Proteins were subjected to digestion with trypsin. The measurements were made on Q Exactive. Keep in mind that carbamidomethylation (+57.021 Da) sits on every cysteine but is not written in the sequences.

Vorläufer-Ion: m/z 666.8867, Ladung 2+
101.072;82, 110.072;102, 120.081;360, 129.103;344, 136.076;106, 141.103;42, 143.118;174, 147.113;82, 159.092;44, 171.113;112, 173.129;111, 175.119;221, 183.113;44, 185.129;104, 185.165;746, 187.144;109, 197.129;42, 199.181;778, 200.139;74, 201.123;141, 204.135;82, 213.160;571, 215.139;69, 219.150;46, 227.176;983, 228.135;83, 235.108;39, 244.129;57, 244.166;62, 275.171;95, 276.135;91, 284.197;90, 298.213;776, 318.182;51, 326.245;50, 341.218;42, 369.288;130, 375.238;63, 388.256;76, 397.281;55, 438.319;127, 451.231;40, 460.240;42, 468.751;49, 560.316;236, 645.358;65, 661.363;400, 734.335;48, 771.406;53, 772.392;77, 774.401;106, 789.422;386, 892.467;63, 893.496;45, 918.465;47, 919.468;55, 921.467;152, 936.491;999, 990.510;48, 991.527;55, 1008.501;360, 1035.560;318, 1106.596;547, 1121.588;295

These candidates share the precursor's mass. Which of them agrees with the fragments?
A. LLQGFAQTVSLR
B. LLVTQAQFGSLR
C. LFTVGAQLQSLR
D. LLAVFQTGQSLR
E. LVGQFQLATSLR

Option D: LLAVFQTGQSLR. Totals of matched b and y ions: 4 for A, 5 for B, 2 for C, 12 for D and 3 for E.

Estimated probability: 99%
Interpreted peaks: 101.072 immonium Q, 120.081 immonium F, 143.118 internal AV-CO, 171.113 internal AV, 173.129 internal SL-CO, 175.119 y1, 183.113 internal SL-H2O, 185.129 internal LA, 199.181 a2, 201.123 internal SL, 227.176 b2, 276.135 internal FQ, 284.197 internal LAV, 298.213 b3, 318.182 internal AVF, 369.288 a4, 375.238 y3, 397.281 b4, 460.240 y8-NH3²⁺, 468.751 y8²⁺, 560.316 y5, 661.363 y6, 771.406 y7-H2O, 772.392 y7-NH3, 789.422 y7, 919.468 y8-NH3, 936.491 y8, 1035.560 y9, 1106.596 y10
Probably co-isolated: VIISFEEQLAGK (2+, m/z 667.37): 147.113 y1, 204.135 y2, 213.160 b2, 275.171 y3, 326.245 b3, 388.256 y4, 645.358 y6, 774.401 y7, 921.467 y8, 1008.501 y9, 1121.588 y10